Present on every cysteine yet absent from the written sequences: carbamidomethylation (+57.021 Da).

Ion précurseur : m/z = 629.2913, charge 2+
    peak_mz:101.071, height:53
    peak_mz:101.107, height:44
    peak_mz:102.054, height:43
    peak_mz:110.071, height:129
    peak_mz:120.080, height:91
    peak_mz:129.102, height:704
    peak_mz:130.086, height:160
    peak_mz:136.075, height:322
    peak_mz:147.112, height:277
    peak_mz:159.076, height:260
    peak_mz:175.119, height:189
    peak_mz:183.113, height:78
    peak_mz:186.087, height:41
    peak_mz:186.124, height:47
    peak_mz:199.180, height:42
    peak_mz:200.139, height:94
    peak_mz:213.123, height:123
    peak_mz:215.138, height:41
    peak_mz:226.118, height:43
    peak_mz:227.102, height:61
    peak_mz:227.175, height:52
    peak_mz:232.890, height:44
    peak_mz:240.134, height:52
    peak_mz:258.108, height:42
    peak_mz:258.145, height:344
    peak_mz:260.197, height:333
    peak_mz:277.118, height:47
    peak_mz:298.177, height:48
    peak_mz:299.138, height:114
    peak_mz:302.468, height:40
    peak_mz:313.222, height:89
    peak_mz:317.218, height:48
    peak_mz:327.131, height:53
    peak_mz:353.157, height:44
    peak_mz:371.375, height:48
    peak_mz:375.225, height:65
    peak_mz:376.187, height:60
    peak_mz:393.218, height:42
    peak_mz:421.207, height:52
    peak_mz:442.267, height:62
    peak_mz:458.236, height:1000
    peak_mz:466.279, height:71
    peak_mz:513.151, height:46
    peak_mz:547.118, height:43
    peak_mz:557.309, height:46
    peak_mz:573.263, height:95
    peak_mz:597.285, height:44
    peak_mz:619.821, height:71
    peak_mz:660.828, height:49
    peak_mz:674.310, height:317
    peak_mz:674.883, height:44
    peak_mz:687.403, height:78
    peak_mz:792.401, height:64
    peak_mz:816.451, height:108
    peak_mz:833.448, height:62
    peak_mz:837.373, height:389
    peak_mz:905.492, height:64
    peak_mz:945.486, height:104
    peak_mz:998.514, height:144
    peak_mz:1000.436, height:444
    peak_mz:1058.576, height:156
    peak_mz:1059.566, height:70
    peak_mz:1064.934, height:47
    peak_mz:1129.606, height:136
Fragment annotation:
458.236,y4
1000.436,y8
837.373,y7
258.145,b3
136.075,imm Y
674.310,y6
159.076,b2
175.119,y1
299.138,int YY-CO
573.263,y5
327.131,int YY
240.134,b3-H2O
421.207,b4
Rank 1: TGVYYTDPADR, high, 99%
Mods: none | Calculated monoisotopic mass: 1256.5673 Da | Share of listed intensity explained: 44% | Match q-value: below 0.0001 | Stretches of unproven order: T1-G2, P8-D10
Probable co-eluting peptide: KAIEEAGAIDLK/2 at m/z 629.36, with y1 147.112, b2 200.139, y2 260.197, b3 313.222, y3 375.225, b4 442.267, y7 687.403, y8 816.451, y9 945.486, b10 998.514, y10 1058.576, y11 1129.606

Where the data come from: Species: Prevotella intermedia ATCC 25611 = DSM 20706. The sample: strain: ATCC 25611; medium: brain-heart infusion and tryptic soy broth with hemin, vitamin K and cysteine; time: 24 h growth. Enzyme used for proteolysis: trypsin. Spectrometer: Orbitrap Fusion Lumos.